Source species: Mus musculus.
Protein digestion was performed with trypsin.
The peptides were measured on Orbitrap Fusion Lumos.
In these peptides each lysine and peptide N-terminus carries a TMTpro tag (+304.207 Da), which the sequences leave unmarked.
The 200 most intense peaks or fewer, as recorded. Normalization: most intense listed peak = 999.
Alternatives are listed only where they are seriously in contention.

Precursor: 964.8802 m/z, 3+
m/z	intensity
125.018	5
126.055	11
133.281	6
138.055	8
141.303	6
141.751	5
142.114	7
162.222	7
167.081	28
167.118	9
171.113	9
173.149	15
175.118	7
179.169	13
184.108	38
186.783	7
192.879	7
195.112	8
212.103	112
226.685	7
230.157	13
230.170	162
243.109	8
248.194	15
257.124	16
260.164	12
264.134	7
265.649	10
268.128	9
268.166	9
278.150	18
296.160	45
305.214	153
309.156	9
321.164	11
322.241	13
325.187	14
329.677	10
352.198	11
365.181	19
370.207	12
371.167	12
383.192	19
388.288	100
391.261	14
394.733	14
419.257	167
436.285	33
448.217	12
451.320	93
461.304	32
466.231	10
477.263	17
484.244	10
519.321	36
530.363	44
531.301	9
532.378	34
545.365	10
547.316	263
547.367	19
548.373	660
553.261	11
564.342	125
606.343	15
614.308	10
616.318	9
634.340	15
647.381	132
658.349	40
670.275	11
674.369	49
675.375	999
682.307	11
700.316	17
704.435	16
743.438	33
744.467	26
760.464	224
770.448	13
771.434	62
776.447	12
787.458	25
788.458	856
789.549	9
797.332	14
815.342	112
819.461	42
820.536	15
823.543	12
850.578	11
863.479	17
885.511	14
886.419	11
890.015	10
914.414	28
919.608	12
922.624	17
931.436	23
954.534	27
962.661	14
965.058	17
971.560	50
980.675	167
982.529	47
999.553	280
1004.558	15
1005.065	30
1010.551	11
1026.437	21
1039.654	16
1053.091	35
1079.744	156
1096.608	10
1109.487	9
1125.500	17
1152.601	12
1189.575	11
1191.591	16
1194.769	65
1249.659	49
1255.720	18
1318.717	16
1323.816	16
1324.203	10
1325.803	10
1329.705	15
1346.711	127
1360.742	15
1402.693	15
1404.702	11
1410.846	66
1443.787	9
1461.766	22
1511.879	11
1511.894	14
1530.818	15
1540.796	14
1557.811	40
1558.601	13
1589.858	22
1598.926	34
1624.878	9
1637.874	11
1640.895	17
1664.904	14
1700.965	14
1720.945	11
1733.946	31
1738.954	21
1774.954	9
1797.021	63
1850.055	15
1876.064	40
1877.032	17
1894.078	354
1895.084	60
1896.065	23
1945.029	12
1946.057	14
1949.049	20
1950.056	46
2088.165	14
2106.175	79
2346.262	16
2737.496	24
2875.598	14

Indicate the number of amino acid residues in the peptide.
A total of 18 residues.

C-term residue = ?
The residue is lysine (K).

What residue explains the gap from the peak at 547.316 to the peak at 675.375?
gap=128.059; residue=glutamine (Q); residue mass=128.059

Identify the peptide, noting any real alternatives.
NQQIPNPPTSTSEDVKPK (99%)

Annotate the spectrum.
ion	m/z
y1+	451.320
y2+	548.373
y3+	980.675
y4+	1079.744
y5+	1194.769
y6+	1323.816
y7+	1410.846
y8+	1511.894
y9+	1598.926
y11+	1797.021
y12+	1894.078
y13++	1004.558
y14++	1053.091
b1+	419.257
b2+	547.316
b3+	675.375
b4+	788.458
b5+	885.511
b6+	999.553
b7+	1096.608
y2-H2O+	530.363
y3-H2O+	962.661
y11-H2O++	890.015
y12-H2O+	1876.064
y14-NH3+	2088.165
b3-NH3+	658.349
b4-H2O+	770.448
b4-NH3+	771.434
b6-NH3+	982.529
a1+	391.261
a2+	519.321
a3+	647.381
a4+	760.464
a6+	971.560
int PP-CO	167.118
int PN-CO	184.108
int PP	195.112
int PN	212.103
int QQ	257.124
int PPT-H2O	278.150
int PPT	296.160
int PNP	309.156
int IPN	325.187
int QQI	370.207
int PPTS	383.192
int PPTST	484.244
int VK	532.378
int EDVK	776.447
intact tag	305.214
y13++ 13C	1005.065
y12+ 13C	1895.084

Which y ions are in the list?
y1, y2, y3, y4, y5, y6, y7, y8, y9, y11, y12, y13 and y14.

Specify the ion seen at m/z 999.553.
That peak, m/z 999.553, is b6+: the first 6 residues (NQQIPN), charge 1+.

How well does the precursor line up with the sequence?
The expected m/z is 964.8798, making the error +0.5 ppm.